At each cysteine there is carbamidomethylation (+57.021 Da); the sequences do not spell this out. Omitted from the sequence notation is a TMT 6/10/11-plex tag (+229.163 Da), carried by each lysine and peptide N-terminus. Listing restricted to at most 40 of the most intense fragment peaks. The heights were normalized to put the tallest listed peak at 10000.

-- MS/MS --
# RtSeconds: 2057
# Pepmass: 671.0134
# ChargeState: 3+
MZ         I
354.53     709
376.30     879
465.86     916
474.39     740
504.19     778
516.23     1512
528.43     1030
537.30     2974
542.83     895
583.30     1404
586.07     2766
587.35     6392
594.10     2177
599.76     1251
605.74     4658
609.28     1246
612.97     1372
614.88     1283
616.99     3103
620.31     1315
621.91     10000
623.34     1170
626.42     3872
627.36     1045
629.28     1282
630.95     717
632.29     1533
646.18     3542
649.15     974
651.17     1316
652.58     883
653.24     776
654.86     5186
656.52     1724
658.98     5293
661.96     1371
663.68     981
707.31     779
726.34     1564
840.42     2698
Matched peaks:
- y7, 707.31
- y7^2, 354.53
- b5, 726.34
- b6, 840.42
- b10^2, 653.24
- b4-H2O, 609.28
Sequence: VNPSVNPSIS(ph)PAHGVAR (70%); or VNPSVNPS(ph)ISPAHGVAR (15%)
Organism: Homo sapiens; Observed mass: 2010.018 Da

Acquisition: The biological material was derived from Homo sapiens. The sample: strain: HEK293T; material: cells; extract: phosphopeptide enrichment (Fe-NTA); fraction: 6. The proteins were cleaved with trypsin. Mass spectrometer: Orbitrap Fusion Lumos. Fragmentation method: CID. Expect fragment mass errors of up to 0.5 m/z.